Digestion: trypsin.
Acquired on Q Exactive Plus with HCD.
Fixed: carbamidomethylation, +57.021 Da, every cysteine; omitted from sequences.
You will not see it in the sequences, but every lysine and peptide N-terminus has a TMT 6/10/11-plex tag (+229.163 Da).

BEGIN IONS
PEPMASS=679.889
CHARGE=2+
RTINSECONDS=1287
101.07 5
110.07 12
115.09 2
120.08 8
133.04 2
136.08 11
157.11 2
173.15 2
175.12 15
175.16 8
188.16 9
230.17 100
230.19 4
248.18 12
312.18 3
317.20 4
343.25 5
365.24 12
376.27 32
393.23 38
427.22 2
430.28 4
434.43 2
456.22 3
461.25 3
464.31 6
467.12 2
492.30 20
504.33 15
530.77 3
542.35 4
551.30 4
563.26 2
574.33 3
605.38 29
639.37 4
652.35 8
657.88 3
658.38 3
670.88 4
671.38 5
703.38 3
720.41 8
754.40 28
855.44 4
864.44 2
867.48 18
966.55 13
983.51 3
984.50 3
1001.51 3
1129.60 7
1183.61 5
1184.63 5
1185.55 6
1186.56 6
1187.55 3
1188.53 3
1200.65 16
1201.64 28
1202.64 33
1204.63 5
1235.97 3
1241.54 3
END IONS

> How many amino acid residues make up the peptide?
The peptide has 7 residues.

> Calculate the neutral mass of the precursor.
1357.763 Da, which is the difference m/z − 1.00728 multiplied by 2.

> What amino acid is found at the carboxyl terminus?
Lysine (K)

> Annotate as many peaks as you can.
y1	376.27
y2	504.33
y3	605.38
y4	720.41
y5	867.48
y6	966.55
b1	393.23
b2	492.30
b3	639.37
b4	754.40
b5	855.44
b6	983.51
y4-NH3	703.38
a1	365.24
a2	464.31
precursor-H2O^2	670.88
precursor-NH3^2	671.38
Imm-Q	101.07
Imm-F	120.08
Imm-Y	136.08
tag ion	230.17

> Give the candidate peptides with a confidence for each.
{"YVFDTQK": 0.99}

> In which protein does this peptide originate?
Selenocysteine-specific elongation factor (EEFSEC, A0A3Q3AKC4), residues 567 to 573.

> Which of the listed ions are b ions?
b1, b2, b3, b4, b5 and b6.

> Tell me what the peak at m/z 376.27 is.
The ion y1 accounts for m/z 376.27: the last residue (K), charge 1+.

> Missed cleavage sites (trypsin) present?
Zero missed sites.